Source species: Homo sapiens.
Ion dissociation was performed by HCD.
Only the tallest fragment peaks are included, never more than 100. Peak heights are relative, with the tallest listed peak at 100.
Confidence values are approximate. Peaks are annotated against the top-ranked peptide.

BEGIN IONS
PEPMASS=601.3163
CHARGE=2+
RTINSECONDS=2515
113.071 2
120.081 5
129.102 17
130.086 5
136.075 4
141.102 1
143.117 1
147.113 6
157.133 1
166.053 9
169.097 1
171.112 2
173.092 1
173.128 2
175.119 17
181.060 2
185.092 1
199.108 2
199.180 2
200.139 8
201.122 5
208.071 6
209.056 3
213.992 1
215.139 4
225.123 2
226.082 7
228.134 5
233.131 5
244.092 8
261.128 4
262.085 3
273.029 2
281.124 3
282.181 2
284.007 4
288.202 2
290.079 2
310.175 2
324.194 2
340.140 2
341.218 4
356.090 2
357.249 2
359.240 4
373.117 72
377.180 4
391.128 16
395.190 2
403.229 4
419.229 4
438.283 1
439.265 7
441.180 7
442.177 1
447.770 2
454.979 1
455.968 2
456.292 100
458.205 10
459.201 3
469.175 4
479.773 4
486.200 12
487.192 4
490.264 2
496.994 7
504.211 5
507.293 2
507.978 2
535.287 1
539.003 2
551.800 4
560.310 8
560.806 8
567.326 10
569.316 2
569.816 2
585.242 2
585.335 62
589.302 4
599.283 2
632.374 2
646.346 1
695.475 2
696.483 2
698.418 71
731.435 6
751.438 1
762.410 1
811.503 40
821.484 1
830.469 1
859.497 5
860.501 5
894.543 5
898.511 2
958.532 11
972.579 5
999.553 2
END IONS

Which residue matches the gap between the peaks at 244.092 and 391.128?
The gap comes to 147.036. The residue that fits is methionine (M) with oxidation, residue mass 147.035.

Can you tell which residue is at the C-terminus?
That is arginine (R).

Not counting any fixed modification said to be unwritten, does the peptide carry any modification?
Yes, modified as follows: oxidation on M3.

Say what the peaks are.
| m/z | ion |
|---|---|
| 175.12 | y1 |
| 288.20 | y2 |
| 359.24 | y3 |
| 456.29 | y4 |
| 585.34 | y5 |
| 698.42 | y6 |
| 811.50 | y7 |
| 958.53 | y8 |
| 479.77 | y8 2+ |
| 244.09 | b2 |
| 391.13 | b3 |
| 504.21 | b4 |
| 438.28 | y4-H2O |
| 439.27 | y4-NH3 |
| 567.33 | y5-H2O |
| 894.54 | y8-CH4SO |
| 447.77 | y8-CH4SO 2+ |
| 226.08 | b2-H2O |
| 373.12 | b3-H2O |
| 486.20 | b4-H2O |
| 599.28 | b5-H2O |
| 569.32 | p-CH4SO 2+ |
| 141.10 | PA-CO internal |
| 169.10 | PA internal |
| 233.13 | M[+15.9949]L-CO internal |
| 261.13 | M[+15.9949]L internal |
| 262.09 | NM[+15.9949] internal |
| 282.18 | PAL internal |
| 569.82 | p-CH4SO 2+ isotope |

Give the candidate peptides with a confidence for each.
ENM[+15.9949]LLEPALR
Match confidence: very strong, 99%

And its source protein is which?
Uncharacterized protein C1orf87 (C1orf87, Q8N0U7), residues 532 to 541.

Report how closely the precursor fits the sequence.
That is an error of +0.7 ppm, since the calculated m/z is 601.3159.

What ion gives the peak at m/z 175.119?
m/z 175.119 is identified as y1, representing the last residue (R), charge 1+.

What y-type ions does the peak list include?
y1, y2, y3, y4, y5, y6, y7 and y8.